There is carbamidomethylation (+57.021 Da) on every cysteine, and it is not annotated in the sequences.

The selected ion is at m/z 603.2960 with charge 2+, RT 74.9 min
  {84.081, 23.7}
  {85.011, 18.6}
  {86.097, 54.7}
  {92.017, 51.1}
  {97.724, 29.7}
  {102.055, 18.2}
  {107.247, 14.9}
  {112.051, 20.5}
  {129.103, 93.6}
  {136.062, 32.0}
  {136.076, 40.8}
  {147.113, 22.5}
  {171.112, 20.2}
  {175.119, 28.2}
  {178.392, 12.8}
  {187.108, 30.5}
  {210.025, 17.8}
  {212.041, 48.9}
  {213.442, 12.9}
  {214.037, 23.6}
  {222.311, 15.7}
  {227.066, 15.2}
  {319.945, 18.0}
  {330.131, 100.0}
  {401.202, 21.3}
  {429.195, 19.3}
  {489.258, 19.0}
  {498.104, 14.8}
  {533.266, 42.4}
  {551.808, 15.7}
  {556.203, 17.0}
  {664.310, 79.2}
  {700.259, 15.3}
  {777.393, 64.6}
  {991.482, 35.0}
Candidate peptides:
  VDDVIMTAGER	99%
PTMs: none
Molecular formula: C49H84N14O19S
Matched intensity: 45%
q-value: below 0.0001
Precursor neutral mass: 1204.577 Da
Peaks accounted for: 175.119 [y(1)], 533.266 [y(5)], 664.310 [y(6)], 777.393 [y(7)], 991.482 [y(9)], 330.131 [b(3)], 429.195 [b(4)], 187.108 [a(2)], 401.202 [a(4)], 86.097 [immonium L/I], 102.055 [immonium E]

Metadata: The sample was sourced from Staphylococcus aureus. Experimental condition: material: cytoplasmic proteins; method: label-free nanoLC-MS/MS. Peptides were generated by digestion with trypsin.